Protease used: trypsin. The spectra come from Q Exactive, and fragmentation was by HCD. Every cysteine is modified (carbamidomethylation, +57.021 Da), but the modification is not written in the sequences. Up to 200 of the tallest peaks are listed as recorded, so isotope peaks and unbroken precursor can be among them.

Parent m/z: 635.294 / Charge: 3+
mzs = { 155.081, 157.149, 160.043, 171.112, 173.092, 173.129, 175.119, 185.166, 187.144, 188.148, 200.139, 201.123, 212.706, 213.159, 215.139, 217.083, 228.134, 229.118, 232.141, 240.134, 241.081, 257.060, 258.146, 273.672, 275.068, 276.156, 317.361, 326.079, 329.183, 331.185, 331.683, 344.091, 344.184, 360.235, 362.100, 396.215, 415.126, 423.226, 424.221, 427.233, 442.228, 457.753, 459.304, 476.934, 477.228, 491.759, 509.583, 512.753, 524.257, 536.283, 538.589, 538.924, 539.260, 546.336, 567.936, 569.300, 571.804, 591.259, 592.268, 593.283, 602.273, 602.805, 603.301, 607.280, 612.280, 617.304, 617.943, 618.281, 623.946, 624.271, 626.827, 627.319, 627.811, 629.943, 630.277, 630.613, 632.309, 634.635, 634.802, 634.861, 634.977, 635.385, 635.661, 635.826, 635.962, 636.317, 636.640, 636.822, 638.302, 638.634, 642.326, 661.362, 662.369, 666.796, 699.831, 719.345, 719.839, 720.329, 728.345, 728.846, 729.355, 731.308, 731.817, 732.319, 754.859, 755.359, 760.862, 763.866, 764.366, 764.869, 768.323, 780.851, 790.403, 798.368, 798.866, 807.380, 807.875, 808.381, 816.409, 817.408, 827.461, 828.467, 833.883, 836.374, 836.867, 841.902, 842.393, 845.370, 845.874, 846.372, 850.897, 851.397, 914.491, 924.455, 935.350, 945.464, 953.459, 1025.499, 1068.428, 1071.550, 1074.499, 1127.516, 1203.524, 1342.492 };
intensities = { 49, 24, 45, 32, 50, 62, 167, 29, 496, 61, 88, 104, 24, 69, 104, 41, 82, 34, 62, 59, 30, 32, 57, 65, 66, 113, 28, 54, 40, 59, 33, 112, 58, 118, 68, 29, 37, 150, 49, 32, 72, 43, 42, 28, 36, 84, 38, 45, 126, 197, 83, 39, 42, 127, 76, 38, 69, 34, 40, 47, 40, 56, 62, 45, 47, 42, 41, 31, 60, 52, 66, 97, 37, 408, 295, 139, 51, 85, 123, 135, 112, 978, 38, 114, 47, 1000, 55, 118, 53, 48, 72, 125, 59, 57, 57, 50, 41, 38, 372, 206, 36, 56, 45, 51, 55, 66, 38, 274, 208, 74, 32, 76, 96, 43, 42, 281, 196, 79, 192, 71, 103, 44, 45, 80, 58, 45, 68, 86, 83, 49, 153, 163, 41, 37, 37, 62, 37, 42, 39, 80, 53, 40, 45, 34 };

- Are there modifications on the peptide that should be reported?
  No.

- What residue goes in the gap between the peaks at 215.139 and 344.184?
  The two peaks differ by 129.045; this matches glutamate (E), residue mass 129.043.

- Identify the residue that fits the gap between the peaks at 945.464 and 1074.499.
  Delta = 129.035; match: glutamate (E) (residue mass 129.043).

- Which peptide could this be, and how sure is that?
  TIEVEEEEEPKEGEEK
ID confidence: very strong, 99%

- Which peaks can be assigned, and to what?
  187.144 a2; 188.148 a2 13C; 215.139 b2; 258.146 y2-18; 276.156 y2; 344.184 b3; 591.259 y5; 602.273 y10^2; 666.796 y11^2; 719.345 y6; 731.308 y12^2; 780.851 y13^2; 816.409 y7; 817.408 y7 13C; 836.374 y14-18^2; 845.370 y14^2; 845.874 y14^2 13C; 846.372 y14^2 13C2; 945.464 y8; 1074.499 y9; 1203.524 y10

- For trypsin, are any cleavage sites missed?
  1, C-terminal to K11.

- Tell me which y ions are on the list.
  y2, y5, y6, y7, y8, y9, y10, y11, y12, y13 and y14.